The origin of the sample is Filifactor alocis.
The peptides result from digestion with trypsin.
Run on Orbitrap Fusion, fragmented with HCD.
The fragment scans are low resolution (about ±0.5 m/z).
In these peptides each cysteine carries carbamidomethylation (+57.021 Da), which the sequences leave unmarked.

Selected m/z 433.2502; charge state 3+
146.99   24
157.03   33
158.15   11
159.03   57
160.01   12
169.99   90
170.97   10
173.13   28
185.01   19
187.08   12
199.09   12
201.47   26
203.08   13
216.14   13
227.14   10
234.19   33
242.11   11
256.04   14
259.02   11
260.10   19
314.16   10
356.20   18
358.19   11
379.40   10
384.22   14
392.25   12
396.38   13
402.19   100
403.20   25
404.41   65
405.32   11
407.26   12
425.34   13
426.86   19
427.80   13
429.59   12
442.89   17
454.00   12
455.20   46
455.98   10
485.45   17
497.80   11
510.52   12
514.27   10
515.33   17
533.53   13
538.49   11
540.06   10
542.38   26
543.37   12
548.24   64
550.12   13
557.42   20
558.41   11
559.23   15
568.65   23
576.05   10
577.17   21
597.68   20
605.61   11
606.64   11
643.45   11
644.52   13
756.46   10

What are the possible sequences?
SPEEVIKIPASK, probability 99%

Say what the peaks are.
146.99,y1
157.03,a2
185.01,b2
234.19,y2
314.16,b3
392.25,b7^2+
402.19,y4
403.20,y4 iso1
404.41,y11^3+
515.33,y5
557.42,y10^2+
643.45,y6
756.46,y7

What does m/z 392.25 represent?
Peak at m/z 392.25, assigned b7^2+: the first 7 residues (SPEEVIK), charge 2+.

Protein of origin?
DNA-binding protein HU (hup, D6GS02), residues 65 to 76.

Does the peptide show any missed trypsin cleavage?
Cleavage did not occur after K7; the total is 1.